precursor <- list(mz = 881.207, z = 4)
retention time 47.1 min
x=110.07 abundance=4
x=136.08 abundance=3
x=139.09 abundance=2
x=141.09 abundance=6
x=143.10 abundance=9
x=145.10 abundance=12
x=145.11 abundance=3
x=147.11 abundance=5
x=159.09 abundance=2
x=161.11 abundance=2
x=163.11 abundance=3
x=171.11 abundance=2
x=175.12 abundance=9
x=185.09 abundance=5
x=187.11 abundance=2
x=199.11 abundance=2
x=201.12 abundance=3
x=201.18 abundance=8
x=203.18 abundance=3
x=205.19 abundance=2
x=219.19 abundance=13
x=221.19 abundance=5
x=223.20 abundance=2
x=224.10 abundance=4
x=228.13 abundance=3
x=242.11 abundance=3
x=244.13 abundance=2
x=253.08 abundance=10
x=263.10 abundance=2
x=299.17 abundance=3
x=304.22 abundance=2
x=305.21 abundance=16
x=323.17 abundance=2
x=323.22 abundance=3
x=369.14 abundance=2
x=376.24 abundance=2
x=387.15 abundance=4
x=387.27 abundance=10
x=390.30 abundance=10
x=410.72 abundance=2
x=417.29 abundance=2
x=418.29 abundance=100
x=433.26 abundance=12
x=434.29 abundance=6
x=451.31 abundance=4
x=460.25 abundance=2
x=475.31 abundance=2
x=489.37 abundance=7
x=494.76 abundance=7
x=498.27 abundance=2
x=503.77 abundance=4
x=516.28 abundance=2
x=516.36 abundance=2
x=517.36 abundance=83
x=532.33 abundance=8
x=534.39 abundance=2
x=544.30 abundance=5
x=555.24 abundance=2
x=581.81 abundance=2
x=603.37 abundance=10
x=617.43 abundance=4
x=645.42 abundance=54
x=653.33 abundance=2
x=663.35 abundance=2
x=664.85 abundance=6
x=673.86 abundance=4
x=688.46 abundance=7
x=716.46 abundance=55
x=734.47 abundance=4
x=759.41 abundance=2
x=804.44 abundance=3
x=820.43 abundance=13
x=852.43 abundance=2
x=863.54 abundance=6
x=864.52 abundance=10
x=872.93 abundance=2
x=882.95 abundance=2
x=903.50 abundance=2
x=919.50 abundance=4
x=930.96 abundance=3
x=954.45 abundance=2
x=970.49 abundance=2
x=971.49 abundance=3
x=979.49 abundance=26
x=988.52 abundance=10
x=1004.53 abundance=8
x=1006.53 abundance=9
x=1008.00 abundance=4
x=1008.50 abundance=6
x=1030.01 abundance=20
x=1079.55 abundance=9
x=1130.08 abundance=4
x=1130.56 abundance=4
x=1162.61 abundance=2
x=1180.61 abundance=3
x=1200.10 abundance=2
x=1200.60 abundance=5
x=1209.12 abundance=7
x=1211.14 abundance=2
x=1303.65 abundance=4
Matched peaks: {"immonium W": 159.09, "y1": 175.12, "internal SVG": 244.13, "internal PSDS": 387.15, "y3": 387.27, "a1": 390.30, "b1": 418.29, "y19(3+)": 653.33, "b5": 820.43, "b6": 919.50, "y18(2+)": 930.96, "y19-18(2+)": 970.49, "y19(2+)": 979.49, "b7-18": 988.52, "y10": 1004.53, "b7": 1006.53, "y20(2+)": 1030.01, "y21(2+)": 1079.55, "y22(2+)": 1130.08, "b9": 1162.61, "y23(2+)": 1180.61, "y24-18(2+)": 1200.10, "y24-17(2+)": 1200.60, "y24(2+)": 1209.12, "y13": 1303.65}
Peptide: (itraq8)-LP(ox)SSDVSVGTTVTPTGWGRPSDSASGISDVLR
Match probability: 35%
Observed mass: 3520.799 Da

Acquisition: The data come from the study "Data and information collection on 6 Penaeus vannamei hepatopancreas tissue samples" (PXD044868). The sample analysed here came from Penaeus vannamei. Recorded for this sample: material: hepatopancreas; treatment: white spot syndrome virus infection; time: 12 h post infection. Proteolysis: trypsin. Recorded on Q Exactive HF.